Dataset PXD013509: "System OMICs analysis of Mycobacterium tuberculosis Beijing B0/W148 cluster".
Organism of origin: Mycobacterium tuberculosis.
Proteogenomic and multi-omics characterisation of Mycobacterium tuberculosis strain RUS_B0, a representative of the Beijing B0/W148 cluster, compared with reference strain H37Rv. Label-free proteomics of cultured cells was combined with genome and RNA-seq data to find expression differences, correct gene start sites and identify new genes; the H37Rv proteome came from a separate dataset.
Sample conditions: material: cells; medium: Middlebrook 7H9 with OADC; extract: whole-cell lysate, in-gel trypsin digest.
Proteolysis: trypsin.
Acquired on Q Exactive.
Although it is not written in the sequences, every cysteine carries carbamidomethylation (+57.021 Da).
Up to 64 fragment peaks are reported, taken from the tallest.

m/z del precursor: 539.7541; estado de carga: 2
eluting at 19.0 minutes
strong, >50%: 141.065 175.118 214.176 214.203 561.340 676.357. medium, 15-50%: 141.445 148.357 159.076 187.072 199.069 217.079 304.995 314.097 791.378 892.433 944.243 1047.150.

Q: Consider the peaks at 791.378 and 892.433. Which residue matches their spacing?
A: Delta = 101.055; match: threonine (T) (residue mass 101.048).

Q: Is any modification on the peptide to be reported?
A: None.

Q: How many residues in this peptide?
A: Residue count: 10.

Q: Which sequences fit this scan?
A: ADTDDTATLR
Match confidence: 99%
Also possible: n/a

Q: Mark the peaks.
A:
| m/z | ion |
|---|---|
| 561.340 | y5 |
| 175.118 | y1 |
| 676.357 | y6 |
| 187.072 | b2 |
| 791.378 | y7 |
| 217.079 | internal-DT |
| 892.433 | y8 |
| 159.076 | a2 |
| 199.069 | internal-DT-H2O |

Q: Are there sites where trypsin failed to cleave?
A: None.